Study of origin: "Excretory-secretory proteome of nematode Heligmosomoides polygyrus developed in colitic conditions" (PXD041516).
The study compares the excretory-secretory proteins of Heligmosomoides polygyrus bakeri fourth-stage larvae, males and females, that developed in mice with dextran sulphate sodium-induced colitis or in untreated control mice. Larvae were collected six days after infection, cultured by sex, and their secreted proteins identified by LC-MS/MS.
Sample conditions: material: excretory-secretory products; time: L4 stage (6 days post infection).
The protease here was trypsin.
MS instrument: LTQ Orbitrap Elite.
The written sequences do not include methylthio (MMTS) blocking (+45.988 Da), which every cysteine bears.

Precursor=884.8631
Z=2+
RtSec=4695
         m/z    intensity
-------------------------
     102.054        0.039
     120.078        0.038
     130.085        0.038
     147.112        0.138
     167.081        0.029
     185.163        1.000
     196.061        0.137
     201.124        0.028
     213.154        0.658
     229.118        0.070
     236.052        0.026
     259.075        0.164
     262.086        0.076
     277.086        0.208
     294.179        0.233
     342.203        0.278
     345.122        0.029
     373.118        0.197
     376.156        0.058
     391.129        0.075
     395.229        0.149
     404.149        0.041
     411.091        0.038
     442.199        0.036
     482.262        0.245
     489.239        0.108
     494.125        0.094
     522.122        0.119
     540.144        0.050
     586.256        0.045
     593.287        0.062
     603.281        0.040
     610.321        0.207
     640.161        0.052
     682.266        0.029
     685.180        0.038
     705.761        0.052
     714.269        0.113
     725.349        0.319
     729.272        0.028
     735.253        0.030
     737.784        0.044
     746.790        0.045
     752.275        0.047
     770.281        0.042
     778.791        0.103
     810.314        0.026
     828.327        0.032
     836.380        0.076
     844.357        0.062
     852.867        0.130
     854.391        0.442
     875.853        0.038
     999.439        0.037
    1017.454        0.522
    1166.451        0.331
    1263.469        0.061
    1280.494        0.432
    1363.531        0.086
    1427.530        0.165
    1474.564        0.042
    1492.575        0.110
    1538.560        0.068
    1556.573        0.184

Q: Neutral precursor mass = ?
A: (m/z − 1.00728) × 2 = 1767.712 Da.

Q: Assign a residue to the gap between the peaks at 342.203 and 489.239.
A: A difference of 147.036 is observed; it matches methionine (M) with oxidation, residue mass 147.035.

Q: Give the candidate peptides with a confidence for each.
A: LVEM[Oxidation]NCYEDQSTFK
Assignment confidence: 99%
Alternatives: nothing close

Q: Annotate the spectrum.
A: imm E at 102.05, y1-NH3 at 130.09, y1 at 147.11, a2 at 185.16, internal VE-CO at 201.12, internal VE at 229.12, internal EM[Oxidation]-H2O at 259.08, internal M[Oxidation]N at 262.09, internal EM[Oxidation] at 277.09, y2 at 294.18, b3 at 342.20, internal EM[Oxidation]N-H2O at 373.12, internal VEM[Oxidation] at 376.16, internal EM[Oxidation]N at 391.13, y3 at 395.23, y4 at 482.26, b4 at 489.24, b5-NH3 at 586.26, b5 at 603.28, y5 at 610.32, y11-CH4SO²⁺ at 682.27, y11-NH3²⁺ at 705.76, y11²⁺ at 714.27, y6 at 725.35, b6-NH3 at 735.25, y12-CH4SO²⁺ at 746.79, b6 at 752.28, y12-NH3²⁺ at 770.28, y12²⁺ at 778.79, y13²⁺ at 828.33, y7-H2O at 836.38, precursor-CH4SO²⁺ at 852.87, y7 at 854.39, precursor-H2O²⁺ at 875.85, y8-H2O at 999.44, y8 at 1017.45, y9 at 1166.45, y10-NH3 at 1263.47, y10 at 1280.49, y11-CH4SO at 1363.53, y11 at 1427.53, y12-CH4SO at 1492.58, y12-H2O at 1538.56, y12 at 1556.57

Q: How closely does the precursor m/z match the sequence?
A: Referenced to the computed m/z of 884.8650, the error is -2.1 ppm.

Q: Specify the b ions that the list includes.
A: b3, b4, b5 and b6.

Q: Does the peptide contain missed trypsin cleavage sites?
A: No, none.

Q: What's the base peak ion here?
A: m/z 185.163 is identified as a2, representing the first 2 residues (LV), charge 1+, minus CO.